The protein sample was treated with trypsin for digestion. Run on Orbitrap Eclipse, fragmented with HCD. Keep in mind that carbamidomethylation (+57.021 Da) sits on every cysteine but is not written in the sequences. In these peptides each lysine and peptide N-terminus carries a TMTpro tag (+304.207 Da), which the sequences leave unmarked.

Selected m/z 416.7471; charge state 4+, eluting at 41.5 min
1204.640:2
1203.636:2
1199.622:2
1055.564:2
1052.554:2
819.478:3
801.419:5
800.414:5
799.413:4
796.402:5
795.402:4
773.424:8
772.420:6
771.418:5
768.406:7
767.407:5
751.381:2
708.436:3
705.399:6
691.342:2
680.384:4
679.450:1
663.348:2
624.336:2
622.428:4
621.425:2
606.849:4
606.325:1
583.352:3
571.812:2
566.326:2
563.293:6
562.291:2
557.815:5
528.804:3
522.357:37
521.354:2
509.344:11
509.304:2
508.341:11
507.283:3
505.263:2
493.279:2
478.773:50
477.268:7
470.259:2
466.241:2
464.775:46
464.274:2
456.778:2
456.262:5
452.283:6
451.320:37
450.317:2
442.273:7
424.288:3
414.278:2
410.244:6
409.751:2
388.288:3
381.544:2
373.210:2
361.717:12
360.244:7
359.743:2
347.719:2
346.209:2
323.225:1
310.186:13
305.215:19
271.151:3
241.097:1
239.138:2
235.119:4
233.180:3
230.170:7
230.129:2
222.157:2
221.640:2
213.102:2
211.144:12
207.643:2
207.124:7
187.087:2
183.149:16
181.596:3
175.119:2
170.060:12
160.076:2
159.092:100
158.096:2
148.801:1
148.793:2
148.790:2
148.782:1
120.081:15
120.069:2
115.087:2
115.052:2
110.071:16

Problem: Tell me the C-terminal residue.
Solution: Lysine, K.

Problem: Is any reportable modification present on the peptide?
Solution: No, none to report.

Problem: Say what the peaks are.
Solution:
  451.320 y1
  522.357 y2
  708.436 y3
  606.849 y8^2+
  452.283 b1
  509.304 b2
  566.326 b3
  361.717 b4^2+
  819.478 b5
  410.244 b5^2+
  478.773 b6^2+
  571.812 b7^2+
  381.544 b7^3+
  346.209 y3-NH3^2+
  705.399 b4-NH3
  470.259 b6-NH3^2+
  563.293 b7-NH3^2+
  424.288 a1
  207.124 internal PH-CO
  235.119 internal PH
  271.151 internal GGR
  110.071 immonium H
  120.081 immonium F
  159.092 immonium W
  305.215 intact tag

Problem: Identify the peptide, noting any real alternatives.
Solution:
  FGGRPHWAK, near certain

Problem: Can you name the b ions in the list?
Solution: b1, b2, b3, b4, b5, b6 and b7.